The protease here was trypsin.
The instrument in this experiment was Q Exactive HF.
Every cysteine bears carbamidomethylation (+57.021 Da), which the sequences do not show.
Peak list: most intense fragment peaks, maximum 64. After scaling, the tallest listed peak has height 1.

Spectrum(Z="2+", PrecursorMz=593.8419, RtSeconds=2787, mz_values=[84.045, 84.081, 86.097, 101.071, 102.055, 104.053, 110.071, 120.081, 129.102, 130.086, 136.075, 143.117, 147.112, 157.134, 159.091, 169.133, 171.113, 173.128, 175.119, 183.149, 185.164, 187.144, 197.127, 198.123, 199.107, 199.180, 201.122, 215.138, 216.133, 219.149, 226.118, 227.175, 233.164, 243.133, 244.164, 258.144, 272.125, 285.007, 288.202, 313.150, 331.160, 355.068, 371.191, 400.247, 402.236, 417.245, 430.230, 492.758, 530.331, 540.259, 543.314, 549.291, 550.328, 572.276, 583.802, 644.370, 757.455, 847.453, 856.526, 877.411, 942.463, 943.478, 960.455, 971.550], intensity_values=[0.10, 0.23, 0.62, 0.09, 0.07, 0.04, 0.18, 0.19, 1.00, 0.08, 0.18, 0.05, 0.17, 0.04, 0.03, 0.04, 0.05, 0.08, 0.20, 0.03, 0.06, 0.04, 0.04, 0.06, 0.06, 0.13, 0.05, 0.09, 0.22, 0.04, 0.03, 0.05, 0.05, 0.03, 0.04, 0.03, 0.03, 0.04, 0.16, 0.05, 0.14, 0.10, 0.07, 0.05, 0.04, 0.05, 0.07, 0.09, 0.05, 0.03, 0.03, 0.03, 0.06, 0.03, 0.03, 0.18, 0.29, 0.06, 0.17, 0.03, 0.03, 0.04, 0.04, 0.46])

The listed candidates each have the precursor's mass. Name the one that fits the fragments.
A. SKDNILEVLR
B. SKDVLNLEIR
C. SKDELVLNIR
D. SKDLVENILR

Candidate B, SKDVLNLEIR.

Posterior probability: 0.99
Labelled peaks: immonium E-H2O 84.045 | immonium K-NH3 84.081 | immonium L/I 86.097 | immonium E 102.055 | y1+ 175.119 | b2-H2O+ 198.123 | b2-NH3+ 199.107 | int(LE-CO) 215.138 | b2+ 216.133 | int(LE) 243.133 | y2+ 288.202 | b3-H2O+ 313.150 | b3+ 331.160 | a4+ 402.236 | y3+ 417.245 | b4+ 430.230 | y4+ 530.331 | b5+ 543.314 | y9++ 550.328 | y5+ 644.370 | y6+ 757.455 | y7+ 856.526 | y8+ 971.550